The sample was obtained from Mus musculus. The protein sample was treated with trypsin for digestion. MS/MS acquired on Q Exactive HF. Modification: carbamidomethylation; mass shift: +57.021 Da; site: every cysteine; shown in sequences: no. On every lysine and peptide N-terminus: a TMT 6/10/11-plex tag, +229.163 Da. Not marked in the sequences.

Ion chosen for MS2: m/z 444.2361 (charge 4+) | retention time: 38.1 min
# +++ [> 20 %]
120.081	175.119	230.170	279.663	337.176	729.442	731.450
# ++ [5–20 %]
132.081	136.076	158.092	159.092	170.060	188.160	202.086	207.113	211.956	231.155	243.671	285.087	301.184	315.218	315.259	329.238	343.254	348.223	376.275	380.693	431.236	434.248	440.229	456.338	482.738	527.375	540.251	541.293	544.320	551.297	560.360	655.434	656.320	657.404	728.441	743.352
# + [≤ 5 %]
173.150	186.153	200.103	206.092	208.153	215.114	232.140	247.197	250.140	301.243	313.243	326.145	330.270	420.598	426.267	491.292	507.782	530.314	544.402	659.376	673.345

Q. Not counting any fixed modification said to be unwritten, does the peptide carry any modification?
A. No, nothing to report.

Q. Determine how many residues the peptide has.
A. 11 residues in total.

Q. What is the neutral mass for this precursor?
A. 1772.915 Da [(m/z − 1.00728) × 4].

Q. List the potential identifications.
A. RGDDSFGDKYR
Certainty: 0.99

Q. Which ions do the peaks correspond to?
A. 230.170 [intact tag], 175.119 [y1], 120.081 [immonium F], 337.176 [b4++], 279.663 [b3++], 158.092 [y1-NH3], 136.076 [immonium Y], 348.223 [y3++], 540.251 [b8++], 656.320 [b4-NH3], 434.248 [y5++], 541.293 [b3-NH3], 380.693 [b5++], 551.297 [y7++], 482.738 [b7++], 743.352 [b5-NH3], 507.782 [y6++], 426.267 [b2-NH3], 530.314 [internal GDK], 673.345 [b4]

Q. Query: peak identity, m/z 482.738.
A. m/z 482.738, ion b7++, the first 7 residues (RGDDSFG), charge 2+.

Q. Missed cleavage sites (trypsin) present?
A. Count: 2. Location: after R1 and K9.